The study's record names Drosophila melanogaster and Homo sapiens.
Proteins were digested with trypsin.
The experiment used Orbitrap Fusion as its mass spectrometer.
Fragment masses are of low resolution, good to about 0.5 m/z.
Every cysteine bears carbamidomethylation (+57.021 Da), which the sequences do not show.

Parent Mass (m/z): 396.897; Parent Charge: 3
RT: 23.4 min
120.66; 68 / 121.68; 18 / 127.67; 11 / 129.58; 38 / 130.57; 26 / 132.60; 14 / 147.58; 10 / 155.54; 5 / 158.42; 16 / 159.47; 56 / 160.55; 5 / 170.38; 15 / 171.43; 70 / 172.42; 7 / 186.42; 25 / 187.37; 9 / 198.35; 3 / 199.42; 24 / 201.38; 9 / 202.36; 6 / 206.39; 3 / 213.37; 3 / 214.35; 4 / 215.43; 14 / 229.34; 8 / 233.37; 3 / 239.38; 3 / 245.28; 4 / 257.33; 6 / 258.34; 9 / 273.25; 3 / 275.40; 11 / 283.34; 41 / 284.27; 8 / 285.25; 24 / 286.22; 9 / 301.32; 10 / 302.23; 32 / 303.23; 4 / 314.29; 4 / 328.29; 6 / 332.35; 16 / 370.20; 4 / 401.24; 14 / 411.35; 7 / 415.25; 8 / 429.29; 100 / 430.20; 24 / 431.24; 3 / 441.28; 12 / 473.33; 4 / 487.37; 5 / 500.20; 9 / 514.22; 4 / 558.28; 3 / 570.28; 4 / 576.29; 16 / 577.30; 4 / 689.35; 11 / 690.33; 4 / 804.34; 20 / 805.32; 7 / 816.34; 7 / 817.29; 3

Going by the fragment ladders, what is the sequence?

Precursor m/z 396.897, charge 3+, neutral mass 1187.669 Da.

y ladder as read from the C-terminus, with water plus a proton (19.018) as the base:
y2 275.40: +256.38 = maybe K/Q + K/Q
y3 332.35: +56.95 = G
y4 429.29: +96.94 = P
y5 576.29: +147.00 = F
y6 689.35: +113.06 = L/I
y7 804.34: +114.99 = D
Taking the last y ion from MH+ leaves 384.34 = a gap of unknown composition

From these steps alone: [gap 384.34]DLFPG[gap 256.38]. I and L are not distinguished.

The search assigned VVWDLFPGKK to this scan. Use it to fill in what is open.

384.34 = VVW (calculated 384.216)
256.38 = KK (calculated 256.190)
Calculated mass 1187.670 Da; observed 1187.669 Da.

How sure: confident
Peak labels: 275.40: y2 | 332.35: y3 | 429.29: y4 | 215.43: y4++ | 576.29: y5 | 689.35: y6 | 804.34: y7 | 500.20: b4 | 314.29: y3-H2O | 411.35: y4-H2O | 430.20: y4 isotope | 577.30: y5 isotope | 690.33: y6 isotope | 805.32: y7 isotope